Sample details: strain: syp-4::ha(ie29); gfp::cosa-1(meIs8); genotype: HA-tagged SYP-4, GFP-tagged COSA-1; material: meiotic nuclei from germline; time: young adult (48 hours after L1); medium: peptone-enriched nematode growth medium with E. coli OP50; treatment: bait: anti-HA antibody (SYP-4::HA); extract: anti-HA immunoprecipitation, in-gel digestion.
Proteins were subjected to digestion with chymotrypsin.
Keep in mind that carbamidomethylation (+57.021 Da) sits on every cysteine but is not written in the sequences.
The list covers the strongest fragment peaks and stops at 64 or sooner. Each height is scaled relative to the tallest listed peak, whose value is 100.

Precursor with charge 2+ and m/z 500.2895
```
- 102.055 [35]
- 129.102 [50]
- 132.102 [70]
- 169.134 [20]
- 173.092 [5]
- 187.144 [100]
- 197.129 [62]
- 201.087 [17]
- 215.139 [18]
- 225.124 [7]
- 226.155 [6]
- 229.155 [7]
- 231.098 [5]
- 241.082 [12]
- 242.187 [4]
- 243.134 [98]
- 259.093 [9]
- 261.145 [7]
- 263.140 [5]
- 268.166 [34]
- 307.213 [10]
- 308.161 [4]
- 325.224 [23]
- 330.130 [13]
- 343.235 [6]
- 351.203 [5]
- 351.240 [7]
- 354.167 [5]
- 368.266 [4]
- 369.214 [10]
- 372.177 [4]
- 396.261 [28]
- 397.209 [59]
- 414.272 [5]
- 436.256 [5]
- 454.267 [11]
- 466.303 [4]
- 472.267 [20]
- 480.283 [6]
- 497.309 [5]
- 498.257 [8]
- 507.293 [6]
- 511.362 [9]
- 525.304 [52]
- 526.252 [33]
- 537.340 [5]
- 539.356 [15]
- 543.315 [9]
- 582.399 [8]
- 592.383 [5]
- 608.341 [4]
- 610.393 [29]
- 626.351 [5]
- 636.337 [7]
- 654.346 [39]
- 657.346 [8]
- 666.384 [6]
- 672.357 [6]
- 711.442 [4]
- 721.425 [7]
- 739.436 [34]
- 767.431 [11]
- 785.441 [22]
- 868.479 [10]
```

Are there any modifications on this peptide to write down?
The answer is no.

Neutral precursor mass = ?
The calculation (m/z − 1.00728) × 2 returns 998.564 Da.

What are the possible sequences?
TLKPVAEEL [0.99]

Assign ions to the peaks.
102.06,immonium E
132.10,y1+
173.09,internal AE-CO
187.14,a2+
197.13,b2-H2O+
201.09,internal AE
215.14,b2+
226.16,internal KP
231.10,internal EE-CO
241.08,internal EE-H2O
242.19,internal LK
243.13,y2-H2O+
259.09,internal EE
261.15,y2+
268.17,internal PVA
325.22,b3-H2O+
330.13,internal AEE
343.24,b3+
372.18,y3-H2O+
396.26,internal KPVA
397.21,internal PVAE
511.36,a5+
526.25,internal PVAEE
539.36,b5+
582.40,a6+
592.38,b6-H2O+
610.39,b6+
657.35,y6+
711.44,a7+
721.43,b7-H2O+
739.44,b7+
767.43,y7-H2O+
785.44,y7+
868.48,b8+

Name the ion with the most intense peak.
The ion a2+ accounts for m/z 187.144: the first 2 residues (TL), charge 1+, minus CO.

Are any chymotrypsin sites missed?
The sequence shows 1: after L2.

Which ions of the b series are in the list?
b2, b3, b5, b6, b7 and b8.